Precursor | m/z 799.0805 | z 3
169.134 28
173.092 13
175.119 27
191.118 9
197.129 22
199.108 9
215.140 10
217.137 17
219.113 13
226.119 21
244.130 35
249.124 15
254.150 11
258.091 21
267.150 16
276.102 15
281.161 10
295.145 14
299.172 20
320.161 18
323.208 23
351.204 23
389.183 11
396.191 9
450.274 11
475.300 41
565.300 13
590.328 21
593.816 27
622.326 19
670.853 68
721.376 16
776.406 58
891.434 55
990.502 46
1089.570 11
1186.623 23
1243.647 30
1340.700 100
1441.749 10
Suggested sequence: VGSMLTAFFTPGPVVDWDTAKR (confidence 99%)
Mods: none
Calculated mass: 2394.2042 Da
Precursor error: +6.5 ppm
Intensity explained: 93%
Source protein: Glutamate-1-semialdehyde 2,1-aminomutase (hemL, A0A0K2GJ57)
Stretches of unproven order: V1-S3, M4-F9, T19-K21
Explained peaks: y1 (175.119) | y4 (475.300) | y5 (590.328) | y6 (776.406) | y7 (891.434) | y8 (990.502) | y9 (1089.570) | y10 (1186.623) | y10²⁺ (593.816) | y11 (1243.647) | y11²⁺ (622.326) | y12 (1340.700) | y12²⁺ (670.853) | y13 (1441.749) | y13²⁺ (721.376) | b3 (244.130) | b3-H2O (226.119) | PV-CO internal (169.134) | TA internal (173.092) | AF-CO internal (191.118) | PV internal (197.129) | TP internal (199.108) | LT internal (215.140) | AF internal (219.113) | FT internal (249.124) | GPV internal (254.150) | GSM-H2O internal (258.091) | FF-CO internal (267.150) | GSM internal (276.102) | FF internal (295.145) | TAF internal (320.161) | PGPV internal (351.204) | GSML internal (389.183) | FFT internal (396.191) | PGPVV internal (450.274) | PGPVVD internal (565.300)

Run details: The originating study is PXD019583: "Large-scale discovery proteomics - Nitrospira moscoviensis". In terms of species, the sample is from Nitrospira moscoviensis. Sample conditions: strain: M-1; genome: NZ_CP011801.1; material: cells; medium: NOB mineral salts medium with nitrite; setting: membrane bioreactor, steady state; extract: membrane protein fraction (DDM solubilised). The digestion used trypsin. Acquired on Q Exactive.